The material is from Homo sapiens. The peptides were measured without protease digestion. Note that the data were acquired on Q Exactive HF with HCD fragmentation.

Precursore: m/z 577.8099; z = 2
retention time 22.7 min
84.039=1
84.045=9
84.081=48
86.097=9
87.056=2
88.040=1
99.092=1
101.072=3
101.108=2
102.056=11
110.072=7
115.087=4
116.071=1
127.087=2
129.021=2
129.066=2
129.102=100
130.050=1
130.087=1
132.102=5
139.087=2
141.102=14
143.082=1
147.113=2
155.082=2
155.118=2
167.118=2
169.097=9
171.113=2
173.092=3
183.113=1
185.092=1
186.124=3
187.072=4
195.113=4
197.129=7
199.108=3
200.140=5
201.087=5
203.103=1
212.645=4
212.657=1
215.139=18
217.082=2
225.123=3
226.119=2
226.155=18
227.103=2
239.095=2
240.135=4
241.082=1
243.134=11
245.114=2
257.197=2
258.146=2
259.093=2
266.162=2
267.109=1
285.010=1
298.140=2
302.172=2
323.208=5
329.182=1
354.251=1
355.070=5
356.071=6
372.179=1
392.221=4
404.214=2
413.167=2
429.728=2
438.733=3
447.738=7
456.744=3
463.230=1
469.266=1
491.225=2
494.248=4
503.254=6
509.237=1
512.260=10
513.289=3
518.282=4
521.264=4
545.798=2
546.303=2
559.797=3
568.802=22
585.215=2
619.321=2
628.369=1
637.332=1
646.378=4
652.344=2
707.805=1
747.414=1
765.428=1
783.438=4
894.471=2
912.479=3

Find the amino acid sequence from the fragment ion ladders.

The precursor ion (m/z 577.8099, charge 2+) has a neutral mass of 1153.605 Da.

With water plus a proton (19.018) as the starting point, the y ladder from the C-terminus reads:
y1 132.102: +113.084 = L/I
y? 518.282: +386.180 = residues not identified by this step
y? 646.378: +128.096 = K
y? 783.438: +137.060 = H
y? 912.479: +129.041 = E
Subtracting the last y ion from MH+: 242.13 = possibly E + L/I, or K + N (order not shown)

Reading from the N-terminal end, the b series starts at a proton (1.007):
b2 243.134: +242.127 = possibly E + L/I, or K + N (order not shown)
b3 372.179: +129.045 = E
b4 509.237: +137.058 = H
b5 637.332: +128.095 = K
b6 765.428: +128.096 = K
b7 894.471: +129.043 = E
Going from the last b ion to the whole peptide (MH+ minus water): 242.13 = possibly E + L/I, or K + N (order not shown)

Joining the ladders at b 894.471 and y 132.102: 129.05 = E

The steps fix (242.127 Da)EHKKEEL, where a mass stands for residues that they leave open. Mass does not tell L from I, so L stands for either.

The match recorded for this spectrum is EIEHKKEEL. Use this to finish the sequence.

EI weighs 242.127, for the gap of 242.127.
Its calculated mass is 1153.598 Da, and the precursor gives 1153.605.

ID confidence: 99%
Ion assignments: {"84.05": "imm. E-H2O", "84.08": "imm. K-NH3", "86.10": "imm. L/I", "101.11": "imm. K", "102.06": "a1", "110.07": "imm. H", "132.10": "y1", "215.14": "a2", "225.12": "b2-H2O", "243.13": "b2", "372.18": "b3", "392.22": "y6²⁺", "438.73": "b7-H2O²⁺", "447.74": "b7²⁺", "456.74": "y7²⁺", "491.23": "b4-H2O", "503.25": "b8-H2O²⁺", "509.24": "b4", "512.26": "b8²⁺", "513.29": "y8²⁺", "518.28": "y4", "568.80": "precursor-H2O²⁺", "619.32": "b5-H2O", "628.37": "y5-H2O", "637.33": "b5", "646.38": "y5", "747.41": "b6-H2O", "765.43": "b6", "783.44": "y6", "894.47": "b7", "912.48": "y7"}